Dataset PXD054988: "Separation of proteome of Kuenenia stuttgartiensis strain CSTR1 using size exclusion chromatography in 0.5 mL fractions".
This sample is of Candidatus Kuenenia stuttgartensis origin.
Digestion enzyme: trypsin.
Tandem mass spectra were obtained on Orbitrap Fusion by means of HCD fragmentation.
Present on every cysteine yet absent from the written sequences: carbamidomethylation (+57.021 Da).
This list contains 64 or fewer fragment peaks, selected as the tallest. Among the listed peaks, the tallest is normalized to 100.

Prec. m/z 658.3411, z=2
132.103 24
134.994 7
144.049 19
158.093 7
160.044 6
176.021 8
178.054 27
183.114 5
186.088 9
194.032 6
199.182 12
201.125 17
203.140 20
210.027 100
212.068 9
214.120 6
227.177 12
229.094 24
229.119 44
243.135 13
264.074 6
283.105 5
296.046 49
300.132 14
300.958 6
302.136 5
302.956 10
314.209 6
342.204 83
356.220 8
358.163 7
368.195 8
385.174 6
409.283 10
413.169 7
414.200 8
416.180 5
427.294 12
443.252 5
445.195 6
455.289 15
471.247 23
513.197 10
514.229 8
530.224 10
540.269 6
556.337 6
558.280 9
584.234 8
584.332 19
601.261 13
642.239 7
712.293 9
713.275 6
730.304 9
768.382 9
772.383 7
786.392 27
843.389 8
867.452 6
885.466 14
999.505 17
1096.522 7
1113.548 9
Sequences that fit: {"LDLLESDVNNAL": 0.99}
Mods: none
Calculated mass: 1314.6667 Da
Precursor error: +0.7 ppm
Explained intensity: 46%
Cleavages seen: 9 of 11
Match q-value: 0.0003
Neutral mass: 1314.668 Da
Order not shown by the fragments: L1-D2, S6-D7
Ions assigned: 342.20 is b3, 229.12 is b2, 786.39 is b7, 132.10 is y1, 471.25 is internal DLLE, 203.14 is y2, 584.33 is b5, 201.13 is a2, 999.51 is b9, 455.29 is b4, 885.47 is b8, 300.13 is internal NNA, 427.29 is a4, 768.38 is b7-H2O, 1113.55 is b10, 356.22 is internal LLE, 414.20 is y4-NH3, 843.39 is y8-H2O, 1096.52 is b10-NH3, 445.20 is internal LESD, 314.21 is a3, 867.45 is b8-H2O, 556.34 is a5, 443.25 is internal LLES, 302.14 is internal SDV, 416.18 is internal SDVN